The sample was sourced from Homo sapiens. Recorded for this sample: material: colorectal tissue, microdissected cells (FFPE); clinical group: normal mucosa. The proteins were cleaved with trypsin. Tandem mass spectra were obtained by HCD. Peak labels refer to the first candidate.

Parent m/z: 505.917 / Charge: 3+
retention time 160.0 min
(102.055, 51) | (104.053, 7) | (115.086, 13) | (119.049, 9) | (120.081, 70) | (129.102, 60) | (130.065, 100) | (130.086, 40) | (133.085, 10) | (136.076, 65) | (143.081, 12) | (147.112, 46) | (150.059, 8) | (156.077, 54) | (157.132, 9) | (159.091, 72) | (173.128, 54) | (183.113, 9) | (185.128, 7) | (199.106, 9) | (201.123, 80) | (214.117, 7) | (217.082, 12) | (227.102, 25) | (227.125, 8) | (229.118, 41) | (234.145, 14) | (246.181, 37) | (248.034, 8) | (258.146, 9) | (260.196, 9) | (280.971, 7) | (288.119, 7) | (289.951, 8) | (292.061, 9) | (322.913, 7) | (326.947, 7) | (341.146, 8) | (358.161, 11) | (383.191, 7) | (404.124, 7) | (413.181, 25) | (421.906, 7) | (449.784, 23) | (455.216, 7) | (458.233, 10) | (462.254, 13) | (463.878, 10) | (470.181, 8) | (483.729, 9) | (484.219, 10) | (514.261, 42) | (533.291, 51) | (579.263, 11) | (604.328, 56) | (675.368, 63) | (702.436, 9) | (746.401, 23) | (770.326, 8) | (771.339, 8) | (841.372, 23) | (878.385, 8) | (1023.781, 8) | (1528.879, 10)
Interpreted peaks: 147.11 y1; 246.18 y2; 462.25 y4; 533.29 y5; 604.33 y6; 675.37 y7; 746.40 y8; 229.12 b2; 358.16 b3; 455.22 b4; 770.33 b6; 841.37 b7; 129.10 y1-H2O; 130.09 y1-NH3; 258.15 y5-H2O++; 458.23 y9-NH3++; 201.12 a2; 115.09 AA-CO internal; 143.08 AA internal; 199.11 EP-CO internal; 214.12 AAA internal; 217.08 SE internal; 227.10 EP internal; 288.12 ASE internal; 413.18 PEW internal; 484.22 PEWA internal; 102.06 imm(E); 159.09 imm(W)
First choice: N[+0.9840]LEPEWAAAASEVK - 99%
Theoretical neutral mass: 1514.7253 Da | Explained intensity: 56% | Backbone bonds with an ion: 10 of 13 | Protein's organism: Homo sapiens